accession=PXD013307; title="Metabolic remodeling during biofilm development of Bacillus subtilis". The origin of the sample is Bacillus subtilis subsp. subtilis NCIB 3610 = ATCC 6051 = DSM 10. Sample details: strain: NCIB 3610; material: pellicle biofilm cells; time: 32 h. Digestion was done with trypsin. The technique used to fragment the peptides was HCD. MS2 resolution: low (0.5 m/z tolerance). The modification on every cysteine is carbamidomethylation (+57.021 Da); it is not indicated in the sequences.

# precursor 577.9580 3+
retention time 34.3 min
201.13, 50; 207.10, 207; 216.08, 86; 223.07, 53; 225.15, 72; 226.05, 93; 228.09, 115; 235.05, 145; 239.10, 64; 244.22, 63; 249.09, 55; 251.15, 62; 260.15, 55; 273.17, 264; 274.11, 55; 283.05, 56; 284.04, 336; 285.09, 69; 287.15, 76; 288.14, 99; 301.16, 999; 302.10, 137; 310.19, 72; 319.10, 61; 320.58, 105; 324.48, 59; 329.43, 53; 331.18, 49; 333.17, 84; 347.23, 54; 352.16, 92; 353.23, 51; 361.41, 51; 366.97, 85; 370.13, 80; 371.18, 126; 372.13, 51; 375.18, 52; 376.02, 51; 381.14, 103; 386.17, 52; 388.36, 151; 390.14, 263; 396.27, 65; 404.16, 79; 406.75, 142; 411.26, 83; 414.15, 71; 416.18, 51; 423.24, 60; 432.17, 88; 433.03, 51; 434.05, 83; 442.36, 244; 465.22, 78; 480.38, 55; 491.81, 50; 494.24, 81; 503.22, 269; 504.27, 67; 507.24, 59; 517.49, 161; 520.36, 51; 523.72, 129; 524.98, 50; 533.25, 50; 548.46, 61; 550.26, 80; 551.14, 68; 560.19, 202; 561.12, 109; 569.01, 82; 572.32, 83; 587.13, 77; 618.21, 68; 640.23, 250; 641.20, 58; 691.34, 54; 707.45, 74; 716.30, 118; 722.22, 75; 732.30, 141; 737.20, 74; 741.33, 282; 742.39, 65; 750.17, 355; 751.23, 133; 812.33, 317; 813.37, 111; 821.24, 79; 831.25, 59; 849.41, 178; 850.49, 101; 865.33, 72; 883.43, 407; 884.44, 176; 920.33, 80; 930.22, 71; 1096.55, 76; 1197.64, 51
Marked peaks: y2 (333.17); y3 (390.14); y4 (503.22); y5 (640.23); y5 2+ (320.58); y6 (741.33); y7 (812.33); y7 2+ (406.75); y8 (883.43); y8 2+ (442.36); y9 2+ (491.81); y10 2+ (520.36); y11 (1096.55); y12 (1197.64); y14 2+ (716.30); y15 3+ (523.72); b2 (301.16); b7 (750.17); b8 (849.41); b9 (920.33); b2-H2O (283.05); b3-H2O (370.13); b5-H2O (618.21); b7-H2O (732.30); a2 (273.17); y4 isotope (504.27); y5 isotope (641.20); y6 isotope (742.39); b7 isotope (751.23); y7 isotope (813.37); b8 isotope (850.49); y8 isotope (884.44)
Candidate: YHSFTGGVAATHIGWK (very high)
Modifications: none; Theoretical neutral mass: 1730.8529 Da; Mass error: -0.4 ppm; Intensity explained: 51%; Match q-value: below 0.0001; Source protein: Demethylmenaquinone methyltransferase (menG, P31113); Protein positions: 218-233; Organism: Bacillus subtilis; Measured neutral mass: 1730.852 Da